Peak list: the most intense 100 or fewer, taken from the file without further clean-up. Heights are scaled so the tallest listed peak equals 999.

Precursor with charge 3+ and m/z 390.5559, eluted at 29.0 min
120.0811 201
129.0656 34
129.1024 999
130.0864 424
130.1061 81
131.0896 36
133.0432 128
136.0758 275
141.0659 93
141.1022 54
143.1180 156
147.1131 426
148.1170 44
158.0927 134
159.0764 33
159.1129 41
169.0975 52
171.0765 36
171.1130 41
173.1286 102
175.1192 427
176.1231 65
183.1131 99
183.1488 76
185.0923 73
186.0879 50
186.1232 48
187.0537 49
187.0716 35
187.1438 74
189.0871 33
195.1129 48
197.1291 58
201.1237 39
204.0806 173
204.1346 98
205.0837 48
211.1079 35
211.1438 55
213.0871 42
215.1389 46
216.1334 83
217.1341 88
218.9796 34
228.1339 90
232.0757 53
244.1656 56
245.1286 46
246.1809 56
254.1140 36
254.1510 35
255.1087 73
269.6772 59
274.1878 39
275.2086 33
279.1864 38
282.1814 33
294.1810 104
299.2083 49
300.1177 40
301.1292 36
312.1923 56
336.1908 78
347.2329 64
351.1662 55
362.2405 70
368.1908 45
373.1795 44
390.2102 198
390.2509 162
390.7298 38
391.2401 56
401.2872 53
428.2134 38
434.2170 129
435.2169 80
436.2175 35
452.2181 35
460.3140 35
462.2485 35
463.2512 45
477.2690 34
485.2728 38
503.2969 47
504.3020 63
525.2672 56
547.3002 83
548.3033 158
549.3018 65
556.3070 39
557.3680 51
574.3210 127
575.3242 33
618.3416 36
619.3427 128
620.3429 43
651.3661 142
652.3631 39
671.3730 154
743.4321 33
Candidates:
* LNASLPPDSKK (99%)
Chemical formula: C51H88N14O17
Calculated mass: 1168.6452 Da
Error: +0.6 ppm
Matched intensity: 32%
Backbone bonds with an ion: 7 of 10
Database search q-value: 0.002
Taxon: Treponema denticola
Precursor neutral mass: 1168.646 Da
Peak assignments:
- 129.1024: y1-H2O
- 130.0864: y1-NH3
- 130.1061: y1-H2O isotope
- 131.0896: y1-NH3 isotope
- 147.1131: y1
- 148.1170: y1 isotope
- 211.1079: b2-NH3
- 228.1339: b2
- 275.2086: y2
- 336.1908: y6++
- 362.2405: y3
- 368.1908: b4-H2O
- 463.2512: y9-NH3++
- 477.2690: y4
- 556.3070: y5-H2O
- 574.3210: y5
- 575.3242: y5 isotope
- 671.3730: y6
Looks chimeric with: KGIKGEPLTVK (3+), giving b2 186.1232, y2 246.1809, b3 299.2083, y4 460.3140, y5 557.3680, y7 743.4321

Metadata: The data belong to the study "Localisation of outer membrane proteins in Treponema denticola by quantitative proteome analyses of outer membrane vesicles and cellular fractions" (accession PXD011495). The sample was sourced from Treponema denticola ATCC 35405. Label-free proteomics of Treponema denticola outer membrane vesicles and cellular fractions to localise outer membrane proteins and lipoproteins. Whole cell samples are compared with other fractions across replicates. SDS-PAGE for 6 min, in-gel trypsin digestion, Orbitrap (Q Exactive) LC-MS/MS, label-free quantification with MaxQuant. Experimental condition: strain: ATCC 35405. Proteolysis: trypsin. The fragmentation method was HCD, and the measurements were made on Q Exactive.